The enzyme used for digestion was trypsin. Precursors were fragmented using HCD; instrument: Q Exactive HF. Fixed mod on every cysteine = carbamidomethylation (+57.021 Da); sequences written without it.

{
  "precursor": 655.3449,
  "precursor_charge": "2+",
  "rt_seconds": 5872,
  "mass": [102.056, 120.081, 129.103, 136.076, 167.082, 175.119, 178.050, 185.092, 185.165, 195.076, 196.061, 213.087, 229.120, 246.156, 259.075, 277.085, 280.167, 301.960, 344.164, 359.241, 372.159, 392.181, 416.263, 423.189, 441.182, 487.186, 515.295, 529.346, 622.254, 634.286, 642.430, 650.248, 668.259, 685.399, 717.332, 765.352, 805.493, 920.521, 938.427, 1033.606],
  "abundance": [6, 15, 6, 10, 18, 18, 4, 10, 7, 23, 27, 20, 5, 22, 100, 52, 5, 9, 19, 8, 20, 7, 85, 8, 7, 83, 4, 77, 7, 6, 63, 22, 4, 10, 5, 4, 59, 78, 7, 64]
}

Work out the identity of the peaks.
y1 at 175.12 | y2 at 246.16 | y3 at 359.24 | y4 at 416.26 | y5 at 529.35 | y6 at 642.43 | y7 at 805.49 | y8 at 920.52 | y9 at 1033.61 | b2 at 277.09 | b5 at 668.26 | b2-64 at 213.09 | b2-18 at 259.08 | b3-18 at 372.16 | b4-18 at 487.19 | b5-18 at 650.25 | a1 at 102.06 | int. ID at 229.12 | int. IDY at 392.18 | imm(Y) at 136.08

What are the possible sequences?
EM(ox)IDYLLGLAR, 0.99